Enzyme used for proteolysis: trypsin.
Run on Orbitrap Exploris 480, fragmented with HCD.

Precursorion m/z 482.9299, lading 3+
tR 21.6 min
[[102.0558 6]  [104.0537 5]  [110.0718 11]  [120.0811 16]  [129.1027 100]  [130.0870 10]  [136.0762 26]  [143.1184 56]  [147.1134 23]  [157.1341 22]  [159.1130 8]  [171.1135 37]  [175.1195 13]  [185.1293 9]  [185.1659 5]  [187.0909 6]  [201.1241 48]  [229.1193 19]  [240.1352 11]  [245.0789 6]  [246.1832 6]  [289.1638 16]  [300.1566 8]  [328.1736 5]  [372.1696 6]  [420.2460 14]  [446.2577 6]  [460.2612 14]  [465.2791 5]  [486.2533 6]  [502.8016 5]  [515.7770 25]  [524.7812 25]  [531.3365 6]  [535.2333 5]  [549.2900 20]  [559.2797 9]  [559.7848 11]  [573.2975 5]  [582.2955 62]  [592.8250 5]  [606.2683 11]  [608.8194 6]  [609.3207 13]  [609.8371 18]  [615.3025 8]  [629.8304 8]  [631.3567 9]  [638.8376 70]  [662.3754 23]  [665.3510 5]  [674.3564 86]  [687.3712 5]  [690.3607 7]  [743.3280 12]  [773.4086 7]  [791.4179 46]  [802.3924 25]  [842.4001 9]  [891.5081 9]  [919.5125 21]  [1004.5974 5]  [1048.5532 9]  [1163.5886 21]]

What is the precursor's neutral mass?
It is 1445.768 Da, since (m/z − 1.00728) × 3 gives that value.

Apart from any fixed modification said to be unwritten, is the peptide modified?
No, there is none to report.

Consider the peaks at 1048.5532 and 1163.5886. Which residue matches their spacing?
The residue matching the gap of 115.0354 is aspartate (D), residue mass 115.0269.

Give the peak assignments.
imm(E) = 102.0558 | y1-H2O = 129.1027 | y1-NH3 = 130.0870 | a2 = 143.1184 | y1 = 147.1134 | internal AI-CO = 157.1341 | b2 = 171.1135 | internal AI = 185.1293 | internal ID-CO = 201.1241 | internal ID = 229.1193 | internal DE = 245.0789 | y2 = 246.1832 | internal AID = 300.1566 | y4 = 420.2460 | y8²⁺ = 460.2612 | y9-H2O²⁺ = 515.7770 | y9²⁺ = 524.7812 | y5 = 549.2900 | y10²⁺ = 582.2955 | y11-H2O²⁺ = 629.8304 | y11²⁺ = 638.8376 | y6 = 662.3754 | y12-H2O²⁺ = 665.3510 | y12²⁺ = 674.3564 | y7-H2O = 773.4086 | y7 = 791.4179 | y8 = 919.5125 | y9 = 1048.5532 | y10 = 1163.5886

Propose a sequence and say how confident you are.
VAIDEKEIESSVK
Match confidence: almost certain
Alternatives: none

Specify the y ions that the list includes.
y1, y2, y4, y5, y6, y7, y8, y9, y10, y11 and y12.

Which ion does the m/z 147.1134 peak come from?
Peak m/z 147.1134 -> y1: the last residue (K), charge 1+.

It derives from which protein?
Uncharacterized protein (DVU_0851, Q72DS8, Nitratidesulfovibrio vulgaris), residues 173 to 185.